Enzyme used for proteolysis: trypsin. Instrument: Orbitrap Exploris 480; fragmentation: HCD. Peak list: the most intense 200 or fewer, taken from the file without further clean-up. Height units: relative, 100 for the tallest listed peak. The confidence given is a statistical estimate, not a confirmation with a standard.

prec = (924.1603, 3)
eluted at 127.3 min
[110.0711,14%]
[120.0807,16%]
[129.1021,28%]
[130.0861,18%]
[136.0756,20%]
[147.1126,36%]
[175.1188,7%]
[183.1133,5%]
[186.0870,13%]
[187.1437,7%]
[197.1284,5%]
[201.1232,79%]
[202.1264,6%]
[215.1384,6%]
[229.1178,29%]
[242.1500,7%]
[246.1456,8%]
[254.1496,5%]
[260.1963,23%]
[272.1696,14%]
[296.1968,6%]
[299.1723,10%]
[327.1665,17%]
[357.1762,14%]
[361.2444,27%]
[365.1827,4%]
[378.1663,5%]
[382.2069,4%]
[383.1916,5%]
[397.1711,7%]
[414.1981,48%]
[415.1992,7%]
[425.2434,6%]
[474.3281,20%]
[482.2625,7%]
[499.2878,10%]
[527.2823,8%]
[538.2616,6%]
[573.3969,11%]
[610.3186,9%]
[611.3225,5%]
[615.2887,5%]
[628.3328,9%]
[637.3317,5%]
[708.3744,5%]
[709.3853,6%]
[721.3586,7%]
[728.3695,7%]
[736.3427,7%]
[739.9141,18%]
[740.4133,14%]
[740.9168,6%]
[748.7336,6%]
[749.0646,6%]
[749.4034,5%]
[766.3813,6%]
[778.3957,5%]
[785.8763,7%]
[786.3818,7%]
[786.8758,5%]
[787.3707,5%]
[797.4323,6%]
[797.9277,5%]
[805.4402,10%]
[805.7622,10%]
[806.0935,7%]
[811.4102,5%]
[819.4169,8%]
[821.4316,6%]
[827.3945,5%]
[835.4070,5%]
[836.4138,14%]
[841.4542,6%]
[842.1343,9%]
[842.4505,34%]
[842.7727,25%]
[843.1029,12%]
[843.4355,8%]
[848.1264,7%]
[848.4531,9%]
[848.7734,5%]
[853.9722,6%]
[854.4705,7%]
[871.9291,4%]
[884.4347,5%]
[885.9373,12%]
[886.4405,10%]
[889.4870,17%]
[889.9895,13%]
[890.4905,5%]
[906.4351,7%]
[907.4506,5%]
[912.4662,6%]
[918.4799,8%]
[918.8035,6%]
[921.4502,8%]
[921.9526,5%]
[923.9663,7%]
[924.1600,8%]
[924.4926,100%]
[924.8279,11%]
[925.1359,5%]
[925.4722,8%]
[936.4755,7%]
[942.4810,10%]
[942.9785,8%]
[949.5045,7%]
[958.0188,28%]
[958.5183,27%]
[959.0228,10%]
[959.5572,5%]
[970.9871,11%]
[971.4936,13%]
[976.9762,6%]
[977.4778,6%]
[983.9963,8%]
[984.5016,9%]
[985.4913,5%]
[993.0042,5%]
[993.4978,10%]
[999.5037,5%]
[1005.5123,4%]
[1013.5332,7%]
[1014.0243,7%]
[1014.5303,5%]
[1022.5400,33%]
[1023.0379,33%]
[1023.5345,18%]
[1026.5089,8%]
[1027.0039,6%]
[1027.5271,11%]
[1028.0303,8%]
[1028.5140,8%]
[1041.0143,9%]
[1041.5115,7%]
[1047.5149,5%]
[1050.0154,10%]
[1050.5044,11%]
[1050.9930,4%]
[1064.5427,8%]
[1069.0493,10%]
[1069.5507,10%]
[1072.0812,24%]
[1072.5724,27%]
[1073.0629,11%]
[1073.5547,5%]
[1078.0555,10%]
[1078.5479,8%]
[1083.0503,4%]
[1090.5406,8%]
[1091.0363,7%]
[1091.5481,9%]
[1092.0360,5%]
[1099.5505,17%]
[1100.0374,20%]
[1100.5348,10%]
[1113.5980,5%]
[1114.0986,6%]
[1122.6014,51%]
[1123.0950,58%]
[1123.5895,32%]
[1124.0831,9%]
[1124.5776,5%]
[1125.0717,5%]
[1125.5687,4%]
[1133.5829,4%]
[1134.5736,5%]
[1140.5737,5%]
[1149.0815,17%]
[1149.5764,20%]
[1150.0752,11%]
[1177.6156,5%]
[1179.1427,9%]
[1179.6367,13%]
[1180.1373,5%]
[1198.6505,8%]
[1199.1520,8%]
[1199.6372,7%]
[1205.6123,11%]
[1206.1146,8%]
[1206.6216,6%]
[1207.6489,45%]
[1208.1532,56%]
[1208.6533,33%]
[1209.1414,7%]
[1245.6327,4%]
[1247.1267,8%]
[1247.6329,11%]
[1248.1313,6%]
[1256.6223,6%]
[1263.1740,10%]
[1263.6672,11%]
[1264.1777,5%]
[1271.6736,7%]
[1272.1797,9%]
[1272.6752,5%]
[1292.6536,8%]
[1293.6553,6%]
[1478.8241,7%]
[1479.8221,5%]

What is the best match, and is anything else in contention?
DLQGLTVEHAIDSFREGETVVLTLK - confident, 99%

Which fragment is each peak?
110.07 [immonium H] | 120.08 [immonium F] | 129.10 [y1-18] | 130.09 [y1-17] | 147.11 [y1] | 186.09 [int(QG)] | 187.14 [int(LT-28)] | 197.13 [int(LT-18)] | 201.12 [a2] | 202.13 [a2 iso1] | 215.14 [int(LT)] | 229.12 [b2] | 242.15 [int(LQ)] | 260.20 [y2] | 299.17 [int(LQG)] | 357.18 [b3] | 361.24 [y3] | 397.17 [b4-17] | 414.20 [b4] | 415.20 [b4 iso1] | 474.33 [y4] | 499.29 [a5] | 527.28 [b5] | 573.40 [y5] | 610.32 [b6-18] | 611.32 [b6-18 iso1] | 628.33 [b6] | 709.39 [b7-18] | 739.91 [y13^2] | 740.41 [y13^2 iso1] | 740.92 [y13^2 iso2] | 797.43 [y14^2] | 797.93 [y14^2 iso1] | 805.44 [y22^3] | 848.13 [y23^3] | 848.45 [y23^3 iso1] | 853.97 [y15^2] | 854.47 [y15^2 iso1] | 889.49 [y16^2] | 889.99 [y16^2 iso1] | 890.49 [y16^2 iso2] | 918.48 [precursor-17^3] | 924.16 [precursor^3] | 949.50 [y17-17^2] | 958.02 [y17^2] | 958.52 [y17^2 iso1] | 959.02 [y17^2 iso2] | 993.50 [b9] | 1013.53 [y18-18^2] | 1022.54 [y18^2] | 1023.04 [y18^2 iso1] | 1023.53 [y18^2 iso2] | 1041.01 [b19-18^2] | 1041.51 [b19-18^2 iso1] | 1047.51 [b10-17] | 1050.02 [b19^2] | 1064.54 [b10] | 1072.08 [y19^2] | 1090.54 [b20-18^2] | 1091.04 [b20-18^2 iso1] | 1099.55 [b20^2] | 1113.60 [y20-18^2] | 1114.10 [y20-18^2 iso1] | 1122.60 [y20^2] | 1123.10 [y20^2 iso1] | 1123.59 [y20^2 iso2] | 1124.08 [y20^2 iso3] | 1140.57 [b21-17^2] | 1149.08 [b21^2] | 1149.58 [b21^2 iso1] | 1150.08 [b21^2 iso2] | 1177.62 [b11] | 1179.14 [y21^2] | 1179.64 [y21^2 iso1] | 1180.14 [y21^2 iso2] | 1198.65 [y22-18^2] | 1199.15 [y22-18^2 iso1] | 1205.61 [b22^2] | 1206.11 [b22^2 iso1] | 1206.62 [b22^2 iso2] | 1207.65 [y22^2] | 1208.15 [y22^2 iso1] | 1208.65 [y22^2 iso2] | 1247.13 [b23-18^2] | 1247.63 [b23-18^2 iso1] | 1248.13 [b23-18^2 iso2] | 1263.17 [y23-17^2] | 1263.67 [y23-17^2 iso1] | 1264.18 [y23-17^2 iso2] | 1271.67 [y23^2] | 1272.18 [y23^2 iso1] | 1272.68 [y23^2 iso2] | 1292.65 [b12] | 1293.66 [b12 iso1] | 1478.82 [y13] | 1479.82 [y13 iso1]